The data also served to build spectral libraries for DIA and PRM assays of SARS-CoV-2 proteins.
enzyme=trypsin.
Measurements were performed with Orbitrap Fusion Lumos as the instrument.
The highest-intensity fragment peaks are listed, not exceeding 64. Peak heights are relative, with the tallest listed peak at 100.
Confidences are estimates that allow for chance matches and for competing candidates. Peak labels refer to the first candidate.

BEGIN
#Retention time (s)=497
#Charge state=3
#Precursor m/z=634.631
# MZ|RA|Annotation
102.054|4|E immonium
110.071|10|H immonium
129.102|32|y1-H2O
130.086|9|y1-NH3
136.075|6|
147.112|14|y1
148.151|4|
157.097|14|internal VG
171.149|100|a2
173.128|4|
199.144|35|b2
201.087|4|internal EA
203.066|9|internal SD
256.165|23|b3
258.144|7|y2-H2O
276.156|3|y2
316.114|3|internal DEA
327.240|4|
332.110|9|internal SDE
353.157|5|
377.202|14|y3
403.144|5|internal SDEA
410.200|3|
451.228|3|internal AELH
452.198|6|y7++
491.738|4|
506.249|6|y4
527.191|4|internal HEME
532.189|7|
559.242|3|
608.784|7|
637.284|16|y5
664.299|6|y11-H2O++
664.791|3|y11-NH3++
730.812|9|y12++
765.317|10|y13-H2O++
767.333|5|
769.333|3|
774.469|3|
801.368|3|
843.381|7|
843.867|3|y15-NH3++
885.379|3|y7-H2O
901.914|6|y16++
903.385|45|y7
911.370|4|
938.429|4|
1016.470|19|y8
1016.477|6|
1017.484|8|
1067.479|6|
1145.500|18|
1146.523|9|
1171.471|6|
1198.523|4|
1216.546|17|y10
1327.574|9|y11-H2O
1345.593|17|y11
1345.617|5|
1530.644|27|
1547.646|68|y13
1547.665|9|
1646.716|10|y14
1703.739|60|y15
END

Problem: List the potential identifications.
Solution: VVGVSDEAELHEMETEK, 0.99

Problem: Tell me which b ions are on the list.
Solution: b2 and b3.

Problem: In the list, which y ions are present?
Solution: y1, y2, y3, y4, y5, y7, y8, y10, y11, y12, y13, y14, y15 and y16.

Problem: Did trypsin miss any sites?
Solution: No site was missed.